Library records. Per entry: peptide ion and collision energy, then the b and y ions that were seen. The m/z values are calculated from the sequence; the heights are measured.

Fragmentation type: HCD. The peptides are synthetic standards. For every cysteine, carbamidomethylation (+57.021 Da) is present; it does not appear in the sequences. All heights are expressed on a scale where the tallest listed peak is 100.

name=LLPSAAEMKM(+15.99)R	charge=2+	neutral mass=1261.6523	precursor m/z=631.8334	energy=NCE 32
m/z;rel. int. %;ion
175.119;3;y(1)+
227.175;6;b(2)+
322.154;1;y(2)+
426.707;7;y(7)++
450.249;2;y(3)+
470.223;8;y(8)++
518.749;100;y(9)++
575.291;4;y(10)++
581.290;4;y(4)+
710.332;4;y(5)+
781.370;6;y(6)+
852.407;9;y(7)+
939.439;7;y(8)+
1036.491;18;y(9)+

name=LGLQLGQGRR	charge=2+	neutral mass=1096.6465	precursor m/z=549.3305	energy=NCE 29
m/z;rel. int. %;ion
171.113;17;b(2)+
175.119;100;y(1)+
284.197;27;b(3)+
407.736;34;y(7)++
412.255;48;b(4)+
464.278;46;y(8)++
492.789;46;y(9)++
573.322;43;y(5)+
686.406;13;y(6)+
814.464;41;y(7)+
923.542;43;b(9)+

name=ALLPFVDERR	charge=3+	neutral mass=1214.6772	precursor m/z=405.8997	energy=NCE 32
m/z;rel. int. %;ion
175.119;72;y(1)+
185.128;28;b(2)+
230.635;19;y(3)++
331.220;10;y(2)+
337.683;4;y(5)++
411.217;23;y(6)++
459.743;100;y(7)++
516.285;26;y(8)++
575.290;4;y(4)+
674.358;5;y(5)+
821.426;5;y(6)+

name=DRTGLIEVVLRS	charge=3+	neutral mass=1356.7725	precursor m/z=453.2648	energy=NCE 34
m/z;rel. int. %;ion
106.050;3;y(1)+
237.655;7;y(4)++
262.151;8;y(2)+
272.135;1;b(2)+
287.190;2;y(5)++
375.235;43;y(3)+
393.211;2;b(7)++
430.204;11;b(4)+
474.303;71;y(4)+
543.289;100;b(5)+
573.372;59;y(5)+
626.872;1;b(11)++
656.373;41;b(6)+
702.414;46;y(6)+
785.415;39;b(7)+
815.499;2;y(7)+
884.484;5;b(8)+

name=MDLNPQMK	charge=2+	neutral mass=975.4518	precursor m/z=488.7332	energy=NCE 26
m/z;rel. int. %;ion
147.113;13;y(1)+
247.075;70;b(2)+
278.153;8;y(2)+
360.159;18;b(3)+
365.699;5;y(6)++
406.212;2;y(3)+
474.202;12;b(4)+
503.265;100;y(4)+
617.308;50;y(5)+
699.313;2;b(6)+
730.392;82;y(6)+
830.354;2;b(7)+
845.419;96;y(7)+